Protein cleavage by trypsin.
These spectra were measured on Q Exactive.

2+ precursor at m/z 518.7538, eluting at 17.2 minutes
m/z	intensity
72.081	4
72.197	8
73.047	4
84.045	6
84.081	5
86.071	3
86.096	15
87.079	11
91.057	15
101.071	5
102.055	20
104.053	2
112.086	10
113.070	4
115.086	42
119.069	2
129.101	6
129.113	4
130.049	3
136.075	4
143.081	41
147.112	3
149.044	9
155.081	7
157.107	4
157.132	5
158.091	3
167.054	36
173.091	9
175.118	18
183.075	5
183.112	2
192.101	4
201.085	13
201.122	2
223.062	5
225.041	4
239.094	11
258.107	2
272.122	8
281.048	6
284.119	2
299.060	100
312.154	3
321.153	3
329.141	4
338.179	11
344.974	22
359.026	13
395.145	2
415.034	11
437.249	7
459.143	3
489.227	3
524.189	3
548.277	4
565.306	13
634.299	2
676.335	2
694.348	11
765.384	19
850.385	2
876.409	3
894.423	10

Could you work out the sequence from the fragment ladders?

The neutral mass is 1035.493 Da for the 2+ precursor at m/z 518.7538.

The y series is read from the C-terminus and starts from water plus a proton (19.018):
y1 175.118: +156.100 = R
y2 338.179: +163.061 = Y
y3 437.249: +99.070 = V
y4 565.306: +128.057 = Q
y5 694.348: +129.042 = E
y6 765.384: +71.036 = A
y7 894.423: +129.039 = E
Difference between MH+ and the last y ion: 142.08 = maybe A + A

b series, reading in from the N-terminus, initial value a proton (1.007):
b2 143.081: +142.074 = maybe A + A
b3 272.122: +129.041 = E

From these steps alone: <gap 142.074>EAEQVYR.

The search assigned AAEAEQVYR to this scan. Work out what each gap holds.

- AA: calculated 142.074, observed 142.074
Total: 1035.499 Da calculated, 1035.493 Da from the precursor.

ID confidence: 0.99
Matched peaks: 72.08 [imm V]; 84.05 [imm E-H2O]; 101.07 [imm Q]; 102.06 [imm E]; 112.09 [imm R-NH3]; 115.09 [a2]; 129.11 [imm R]; 136.08 [imm Y]; 143.08 [b2]; 157.11 [y1-H2O]; 158.09 [y1-NH3]; 175.12 [y1]; 272.12 [b3]; 321.15 [y2-NH3]; 329.14 [internal AEQ]; 338.18 [y2]; 437.25 [y3]; 548.28 [y4-NH3]; 565.31 [y4]; 676.34 [y5-H2O]; 694.35 [y5]; 765.38 [y6]; 876.41 [y7-H2O]; 894.42 [y7]